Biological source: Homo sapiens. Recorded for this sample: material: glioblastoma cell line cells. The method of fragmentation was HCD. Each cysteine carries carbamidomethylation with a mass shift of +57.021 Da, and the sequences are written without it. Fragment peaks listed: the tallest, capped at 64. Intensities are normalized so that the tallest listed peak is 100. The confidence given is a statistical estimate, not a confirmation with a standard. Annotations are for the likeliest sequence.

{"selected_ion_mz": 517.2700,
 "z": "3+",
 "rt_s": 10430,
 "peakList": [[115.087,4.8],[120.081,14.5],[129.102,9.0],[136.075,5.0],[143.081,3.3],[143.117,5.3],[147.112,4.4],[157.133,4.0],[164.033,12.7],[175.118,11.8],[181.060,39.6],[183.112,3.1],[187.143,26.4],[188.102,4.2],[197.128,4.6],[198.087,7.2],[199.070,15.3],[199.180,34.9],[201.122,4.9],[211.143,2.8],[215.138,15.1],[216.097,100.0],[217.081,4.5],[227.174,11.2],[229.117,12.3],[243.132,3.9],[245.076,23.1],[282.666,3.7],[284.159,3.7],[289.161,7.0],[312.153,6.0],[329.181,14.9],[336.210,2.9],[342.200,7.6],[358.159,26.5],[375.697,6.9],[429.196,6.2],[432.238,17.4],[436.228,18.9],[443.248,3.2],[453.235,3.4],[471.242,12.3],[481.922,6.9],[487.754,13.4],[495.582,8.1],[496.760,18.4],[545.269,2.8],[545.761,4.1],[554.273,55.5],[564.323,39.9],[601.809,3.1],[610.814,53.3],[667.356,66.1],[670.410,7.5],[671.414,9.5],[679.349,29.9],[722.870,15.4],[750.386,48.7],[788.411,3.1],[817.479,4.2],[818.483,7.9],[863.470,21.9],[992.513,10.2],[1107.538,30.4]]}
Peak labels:
m/z 175.118: y1+ +R
m/z 289.161: y2+ +N
m/z 436.228: y3+ +F
m/z 564.323: y4+ +K
m/z 282.666: y4++
m/z 679.349: y5+ +D
m/z 750.386: y6+ +A
m/z 375.697: y6++
m/z 863.470: y7+ +L
m/z 432.238: y7++
m/z 992.513: y8+ +E
m/z 496.760: y8++
m/z 1107.538: y9+ +D
m/z 554.273: y9++
m/z 610.814: y10++ +I
m/z 667.356: y11++ +L
m/z 216.097: b2+ +SQ
m/z 329.181: b3+ +L
m/z 487.754: y8-H2O++
m/z 545.269: y9-H2O++
m/z 545.761: y9-NH3++
m/z 601.809: y10-H2O++
m/z 722.870: y12-NH3++
m/z 198.087: b2-H2O+
m/z 199.070: b2-NH3+
m/z 312.153: b3-NH3+
m/z 188.102: a2+
m/z 199.180: int. LI-CO
m/z 201.122: int. ID-CO
m/z 215.138: int. EL-CO
m/z 217.081: int. DE-CO
m/z 227.174: int. LI
m/z 229.117: int. ID
m/z 243.132: int. EL
m/z 245.076: int. DE
m/z 342.200: int. LID
m/z 358.159: int. IDE
m/z 429.196: int. DELA
m/z 471.242: int. LIDE
m/z 120.081: F immonium
Peptide: SQLIDELADKFNR as its M+1 isotope [good, 90%]
Modifications: none
Formula: C67H109N19O23
Calculated monoisotopic mass: 1547.7944 Da
Cleavages seen: 11 of 12
Taxon: Homo sapiens
Order not fixed by the main ion series: S1-Q2